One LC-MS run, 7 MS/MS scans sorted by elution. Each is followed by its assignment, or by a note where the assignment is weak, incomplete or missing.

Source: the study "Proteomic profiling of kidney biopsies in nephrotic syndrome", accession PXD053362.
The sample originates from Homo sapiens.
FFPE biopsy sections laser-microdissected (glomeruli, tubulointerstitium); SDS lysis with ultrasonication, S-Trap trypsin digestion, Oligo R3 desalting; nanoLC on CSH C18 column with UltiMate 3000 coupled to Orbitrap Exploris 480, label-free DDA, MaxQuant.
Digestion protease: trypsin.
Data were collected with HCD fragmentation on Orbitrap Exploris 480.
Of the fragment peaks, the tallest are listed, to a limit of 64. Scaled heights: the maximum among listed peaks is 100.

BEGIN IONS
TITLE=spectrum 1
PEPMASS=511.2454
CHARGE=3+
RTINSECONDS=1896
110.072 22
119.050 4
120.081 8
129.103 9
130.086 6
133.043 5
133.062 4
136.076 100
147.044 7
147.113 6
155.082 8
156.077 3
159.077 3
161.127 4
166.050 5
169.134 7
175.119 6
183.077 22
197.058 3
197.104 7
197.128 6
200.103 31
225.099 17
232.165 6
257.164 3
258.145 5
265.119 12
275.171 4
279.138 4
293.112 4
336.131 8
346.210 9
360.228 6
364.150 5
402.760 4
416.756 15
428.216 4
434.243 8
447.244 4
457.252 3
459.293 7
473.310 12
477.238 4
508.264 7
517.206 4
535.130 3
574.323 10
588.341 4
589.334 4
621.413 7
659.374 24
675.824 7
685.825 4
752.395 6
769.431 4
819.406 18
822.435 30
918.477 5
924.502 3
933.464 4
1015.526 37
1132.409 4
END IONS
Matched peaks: no assignments
Match: none found
Measured neutral mass: 1530.714 Da

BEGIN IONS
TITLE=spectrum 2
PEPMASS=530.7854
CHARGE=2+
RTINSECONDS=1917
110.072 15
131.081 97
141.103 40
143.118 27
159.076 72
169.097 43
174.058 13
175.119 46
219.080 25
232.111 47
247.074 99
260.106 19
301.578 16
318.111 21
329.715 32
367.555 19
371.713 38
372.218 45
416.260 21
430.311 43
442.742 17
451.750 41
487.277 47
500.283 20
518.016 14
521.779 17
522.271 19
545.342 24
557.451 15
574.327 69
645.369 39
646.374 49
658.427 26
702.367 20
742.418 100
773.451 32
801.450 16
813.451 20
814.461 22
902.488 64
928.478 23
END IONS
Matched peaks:
175.119 → y_1
430.311 → y_3
545.342 → y_4
658.427 → y_5
329.715 → y_5^2
773.451 → y_6
902.488 → y_7
451.750 → y_7^2
487.277 → y_8^2
159.076 → b_2
442.742 → y_7-18^2
131.081 → a_2
521.779 → parent-18^2
522.271 → parent-17^2
Match: SAEDLDK[+14.0157]LR, highly likely, 85%; alternatively other, less likely, 15%
Mods: methylation on K7
Elemental formula: C44H77N13O17
Measured neutral mass: 1059.556 Da

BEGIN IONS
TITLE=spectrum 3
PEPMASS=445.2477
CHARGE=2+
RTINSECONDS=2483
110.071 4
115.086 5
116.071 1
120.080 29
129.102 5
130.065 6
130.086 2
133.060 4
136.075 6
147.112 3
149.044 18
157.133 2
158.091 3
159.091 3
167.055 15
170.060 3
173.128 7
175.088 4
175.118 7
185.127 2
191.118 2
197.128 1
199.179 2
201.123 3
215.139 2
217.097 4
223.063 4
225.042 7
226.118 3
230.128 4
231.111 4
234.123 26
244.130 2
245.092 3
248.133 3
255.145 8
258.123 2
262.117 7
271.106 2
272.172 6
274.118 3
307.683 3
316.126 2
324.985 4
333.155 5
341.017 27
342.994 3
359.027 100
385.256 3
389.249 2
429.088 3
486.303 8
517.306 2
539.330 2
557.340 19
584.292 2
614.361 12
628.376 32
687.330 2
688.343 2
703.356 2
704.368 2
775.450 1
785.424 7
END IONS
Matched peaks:
175.118 → y_1
272.172 → y_2
385.256 → y_3
486.303 → y_4
557.340 → y_5
628.376 → y_6
775.450 → y_7
262.117 → b_2
333.155 → b_3
158.091 → y_1-17
255.145 → y_2-17
539.330 → y_5-18
245.092 → b_2-17
316.126 → b_3-17
234.123 → a_2
226.118 → int(AAT-18)
244.130 → int(AAT)
120.080 → imm F
Match: NFAATIPR, almost certain, 99%
Mods: none
Elemental formula: C40H64N12O11
Measured neutral mass: 888.481 Da

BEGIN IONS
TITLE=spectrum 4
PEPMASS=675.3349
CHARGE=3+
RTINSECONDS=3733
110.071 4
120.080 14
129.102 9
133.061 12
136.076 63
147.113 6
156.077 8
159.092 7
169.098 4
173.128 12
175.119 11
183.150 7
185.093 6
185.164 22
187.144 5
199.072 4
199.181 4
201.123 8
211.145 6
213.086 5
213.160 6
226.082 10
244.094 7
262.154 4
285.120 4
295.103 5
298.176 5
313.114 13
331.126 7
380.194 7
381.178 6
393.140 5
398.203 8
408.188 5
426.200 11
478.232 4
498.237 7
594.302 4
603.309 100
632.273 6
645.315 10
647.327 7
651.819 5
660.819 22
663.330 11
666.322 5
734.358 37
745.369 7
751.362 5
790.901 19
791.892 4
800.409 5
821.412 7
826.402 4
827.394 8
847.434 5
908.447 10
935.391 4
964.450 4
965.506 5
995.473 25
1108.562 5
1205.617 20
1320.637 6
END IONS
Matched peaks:
175.119 → y_1
821.412 → y_7
908.447 → y_8
995.473 → y_9
498.237 → y_9^2
1108.562 → y_10
1205.617 → y_11
603.309 → y_11^2
1320.637 → y_12
660.819 → y_12^2
734.358 → y_13^2
790.901 → y_14^2
847.434 → y_15^2
244.094 → b_2
331.126 → b_3
594.302 → y_11-18^2
651.819 → y_12-18^2
226.082 → b_2-18
313.114 → b_3-18
426.200 → b_4-18
173.128 → int(SL-28)
183.150 → int(PL-28)
185.093 → int(DP-28)
201.123 → int(SL)
211.145 → int(PL)
213.086 → int(DP)
298.176 → int(PLS)
120.080 → imm F
Match: ENSLLFDPLSSSSSNK[+14.0157]ER, about even, 45%; alternatively ENSLLFDPLSSSSSNKE[+14.0157]R, about even, 40%; alternatively other, less likely, 15%
Positional isomers that this scan does not fully resolve.
Measured neutral mass: 2022.983 Da

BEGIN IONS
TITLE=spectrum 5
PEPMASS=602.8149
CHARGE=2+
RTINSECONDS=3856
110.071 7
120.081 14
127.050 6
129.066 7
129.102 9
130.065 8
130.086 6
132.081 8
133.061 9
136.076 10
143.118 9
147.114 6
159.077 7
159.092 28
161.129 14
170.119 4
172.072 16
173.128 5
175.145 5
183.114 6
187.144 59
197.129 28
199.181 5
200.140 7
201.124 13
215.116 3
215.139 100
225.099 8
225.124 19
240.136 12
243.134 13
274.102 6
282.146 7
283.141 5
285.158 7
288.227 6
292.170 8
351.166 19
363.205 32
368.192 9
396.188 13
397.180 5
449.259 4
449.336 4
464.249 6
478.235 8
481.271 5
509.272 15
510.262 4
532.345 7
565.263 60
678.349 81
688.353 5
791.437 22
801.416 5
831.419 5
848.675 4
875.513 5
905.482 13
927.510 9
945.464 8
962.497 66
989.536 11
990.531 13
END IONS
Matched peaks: no assignments
Match: unidentified
Measured neutral mass: 1203.615 Da

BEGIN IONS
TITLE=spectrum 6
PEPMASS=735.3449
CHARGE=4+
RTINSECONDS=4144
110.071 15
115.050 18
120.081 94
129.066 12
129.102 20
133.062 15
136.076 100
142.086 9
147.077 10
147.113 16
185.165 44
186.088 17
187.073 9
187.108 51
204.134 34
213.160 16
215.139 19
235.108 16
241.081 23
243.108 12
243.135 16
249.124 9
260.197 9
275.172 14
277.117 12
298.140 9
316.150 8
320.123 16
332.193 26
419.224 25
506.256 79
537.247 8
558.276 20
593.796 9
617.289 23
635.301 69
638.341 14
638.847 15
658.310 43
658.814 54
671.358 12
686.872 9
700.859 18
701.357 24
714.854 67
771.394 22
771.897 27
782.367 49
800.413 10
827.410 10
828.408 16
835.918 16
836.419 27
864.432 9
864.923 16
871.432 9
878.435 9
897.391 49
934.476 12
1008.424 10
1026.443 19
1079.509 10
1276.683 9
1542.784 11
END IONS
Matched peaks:
147.113 → y_1
204.134 → y_2
275.172 → y_3
332.193 → y_4
419.224 → y_5
506.256 → y_6
635.301 → y_7
782.367 → y_8
897.391 → y_9
1026.443 → y_10
243.135 → b_2
558.276 → b_4
671.358 → b_5
800.413 → b_6
658.310 → b_10^2
714.854 → b_11^2
771.394 → b_12^2
835.918 → b_13^2
864.432 → b_14^2
129.102 → y_1-18
187.108 → y_2-17
617.289 → y_7-18
1008.424 → y_10-18
827.410 → b_13-17^2
215.139 → a_2
115.050 → int(GG)
129.066 → int(GA)
186.088 → int(GQ)
187.073 → int(EG)
243.108 → int(GGQ)
249.124 → int(FE-28)
277.117 → int(FE)
298.140 → int(EK[+58.0055]-18)
316.150 → int(EK[+58.0055])
110.071 → imm H
120.081 → imm F
136.076 → imm Y
658.814 → b_10^2+i
771.897 → b_12^2+i
836.419 → b_13^2+i
Match: LEK[+58.0055]EIETYHNLLEGGQEDFESSGAGK, more likely than not, 75%; alternatively other, less likely, 25%
Measured neutral mass: 2937.350 Da

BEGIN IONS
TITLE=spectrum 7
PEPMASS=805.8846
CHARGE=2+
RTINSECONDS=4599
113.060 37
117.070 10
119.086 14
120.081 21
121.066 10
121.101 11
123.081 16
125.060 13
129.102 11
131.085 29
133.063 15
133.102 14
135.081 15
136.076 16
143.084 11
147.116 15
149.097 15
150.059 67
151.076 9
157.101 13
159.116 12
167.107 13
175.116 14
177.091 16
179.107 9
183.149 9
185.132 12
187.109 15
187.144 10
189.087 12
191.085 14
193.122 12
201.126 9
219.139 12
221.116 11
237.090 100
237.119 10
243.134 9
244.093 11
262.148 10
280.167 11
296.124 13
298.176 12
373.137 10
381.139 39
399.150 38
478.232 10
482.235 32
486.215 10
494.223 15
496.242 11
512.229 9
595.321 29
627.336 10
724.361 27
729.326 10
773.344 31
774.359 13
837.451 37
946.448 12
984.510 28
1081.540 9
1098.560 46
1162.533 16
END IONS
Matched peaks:
150.059 → y_1
237.090 → y_2
627.336 → b_6
1162.533 → b_10
296.124 → b_3-18
496.242 → b_5-18
189.087 → a_2
280.167 → int(SPL-18)
298.176 → int(SPL)
373.137 → int(NEE)
478.232 → int(SLYN)
136.076 → imm Y
Match: ESPLSLYNEELVSM, more likely than not, 80%; alternatively other, less likely, 20%
Measured neutral mass: 1609.755 Da